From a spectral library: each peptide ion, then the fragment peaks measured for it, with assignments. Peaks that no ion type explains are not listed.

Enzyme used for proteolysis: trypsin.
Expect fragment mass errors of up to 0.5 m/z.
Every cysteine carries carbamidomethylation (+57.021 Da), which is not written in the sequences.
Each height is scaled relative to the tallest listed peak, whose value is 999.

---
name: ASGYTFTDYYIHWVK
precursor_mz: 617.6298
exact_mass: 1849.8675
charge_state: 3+
peaks:
  351.20: 37  # a4+
  505.11: 46  # y7++
  559.20: 88  # y13-H2O+++
  569.39: 29  # y4+
  585.46: 31  # b10++
  682.38: 21  # y5+
  686.59: 193  # y10++
  737.14: 449  # y11++
  818.67: 171  # y12++
  838.25: 93  # y13-H2O++ or y13-NH3++
  847.21: 999  # y13++
  890.79: 222  # y14++
Estimated probability: 99%

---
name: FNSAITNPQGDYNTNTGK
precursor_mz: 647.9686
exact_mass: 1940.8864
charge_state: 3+
peaks:
  331.25: 41  # b3-H2O+
  349.24: 316  # b3+
  502.44: 44  # y5-H2O+
  520.42: 64  # y5+
  533.37: 92  # b5+
  598.02: 999  # y11++
  606.47: 62  # a6+
  616.40: 141  # b6-H2O+ or y6-H2O+
  696.60: 106  # y13-H2O++
  705.54: 290  # y13++
  730.47: 87  # b7-H2O+
  731.39: 119  # b7-NH3+
  732.40: 55  # b7-NH3+ M+1
  748.51: 146  # b7+
  749.54: 84  # b7+ M+1
  762.08: 145  # y14++
  797.50: 90  # y7+
  798.33: 47  # y7+ M+1
  832.09: 122  # y16-H2O++
  841.18: 65  # y16++
  912.56: 54  # y8+
  969.54: 189  # y9+
  970.56: 60  # y9+ M+1
Estimated probability: 99%

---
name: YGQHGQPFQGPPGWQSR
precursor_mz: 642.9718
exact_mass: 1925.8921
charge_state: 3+
peaks:
  365.91: 219  # y6++
  384.92: 118  # b7++
  390.33: 110  # y3+
  414.37: 904  # y7++
  442.97: 263  # y8++
  458.39: 346  # b8++
  507.00: 136  # y9++
  522.31: 498  # b9++
  550.98: 809  # b10++
  576.45: 169  # y4+
  599.49: 414  # b11++
  616.37: 84  # y5-NH3+
  671.38: 637  # b6+
  672.38: 193  # b6+ M+1
  721.67: 106  # y13++
  730.46: 888  # y6+
  731.53: 262  # y6+ M+1
  769.64: 113  # b14++
  827.56: 679  # y7+
  828.58: 249  # y7+ M+1
  833.50: 89  # b15++
  884.57: 999  # y8+
  885.58: 341  # y8+ M+1
  915.46: 254  # b8+
  1012.62: 229  # y9+
  1013.70: 119  # y9+ M+1
  1043.65: 303  # b9+
  1100.70: 294  # b10+
  1101.71: 119  # b10+ M+1
Estimated probability: 99%

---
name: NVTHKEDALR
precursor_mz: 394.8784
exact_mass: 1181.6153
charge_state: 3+
peaks:
  186.10: 131  # a2+
  214.06: 34  # b2+
  288.17: 21  # y2+
  359.27: 50  # y3+
  366.21: 39  # y6++
  434.85: 110  # y7++
  474.36: 54  # y4+
  485.36: 999  # y8++
  534.91: 66  # y9++
  603.34: 38  # y5+
  731.46: 45  # y6+
Estimated probability: 99%